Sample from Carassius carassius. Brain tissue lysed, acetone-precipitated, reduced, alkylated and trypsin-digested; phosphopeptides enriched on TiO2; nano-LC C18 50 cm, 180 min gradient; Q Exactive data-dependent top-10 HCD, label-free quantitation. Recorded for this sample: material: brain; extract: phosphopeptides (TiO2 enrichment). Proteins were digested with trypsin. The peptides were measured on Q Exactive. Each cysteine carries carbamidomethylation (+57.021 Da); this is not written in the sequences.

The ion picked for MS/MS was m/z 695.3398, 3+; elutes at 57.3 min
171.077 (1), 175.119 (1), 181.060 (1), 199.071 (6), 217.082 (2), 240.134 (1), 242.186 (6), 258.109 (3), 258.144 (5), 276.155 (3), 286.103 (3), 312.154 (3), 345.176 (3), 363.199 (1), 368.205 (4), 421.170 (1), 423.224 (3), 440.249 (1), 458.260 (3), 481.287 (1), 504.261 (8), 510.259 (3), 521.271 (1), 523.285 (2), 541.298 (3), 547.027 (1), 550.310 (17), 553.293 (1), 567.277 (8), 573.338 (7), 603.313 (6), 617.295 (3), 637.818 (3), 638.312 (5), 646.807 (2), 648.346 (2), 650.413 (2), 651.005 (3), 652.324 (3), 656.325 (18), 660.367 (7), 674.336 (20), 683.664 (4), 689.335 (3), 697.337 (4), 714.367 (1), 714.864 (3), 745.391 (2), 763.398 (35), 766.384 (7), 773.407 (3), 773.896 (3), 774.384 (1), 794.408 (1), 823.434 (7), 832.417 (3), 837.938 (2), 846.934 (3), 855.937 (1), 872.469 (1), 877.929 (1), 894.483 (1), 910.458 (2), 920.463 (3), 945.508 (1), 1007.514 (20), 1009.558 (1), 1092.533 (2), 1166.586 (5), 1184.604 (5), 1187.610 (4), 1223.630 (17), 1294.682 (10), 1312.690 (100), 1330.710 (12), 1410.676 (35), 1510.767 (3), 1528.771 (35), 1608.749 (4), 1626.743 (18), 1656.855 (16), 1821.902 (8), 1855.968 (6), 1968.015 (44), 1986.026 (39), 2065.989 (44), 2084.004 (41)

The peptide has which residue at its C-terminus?
Residue: lysine (K).

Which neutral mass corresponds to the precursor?
2082.998 Da. Working: subtract the proton mass 1.00728 from the m/z, then multiply by 3.

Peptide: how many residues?
18 residues long.

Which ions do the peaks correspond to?
y2 +EK 276.155
y3 +F 423.224
y4 +S 510.259
y5 +G 567.277
y7 +PV 763.398
y12 1410.676
y14 +TD 1626.743
y15++ +K 877.929
y17+++ +SL 652.324
b2 +ES 217.082
b4 +LK 458.260
b6 +TD 674.336
b9++ +PNR 521.271
y2-H2O 258.144
y7-H2O 745.391
y8-H3PO4 832.417
y9-H3PO4 945.508
y12-H3PO4 1312.690
y13-H3PO4++ 714.367
y14-H3PO4 1528.771
y14-H2O 1608.749
b2-H2O 199.071
b3-H2O 312.154
b4-H2O 440.249
b5-H2O 541.298
b6-H2O 656.325
b11-H3PO4 1223.630
b16-H3PO4++ 855.937
b17-H3PO4++ 920.463
precursor-H2O+++ 689.335
precursor 2084.004
internal LK 242.186
internal KTD 345.176
internal PNR 368.205
internal GSFE 421.170
internal PNRL 481.287
internal PVGSFE 617.295

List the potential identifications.
ESLKTDPNRLS(+79.97)PVGSFEK (prob. 99%)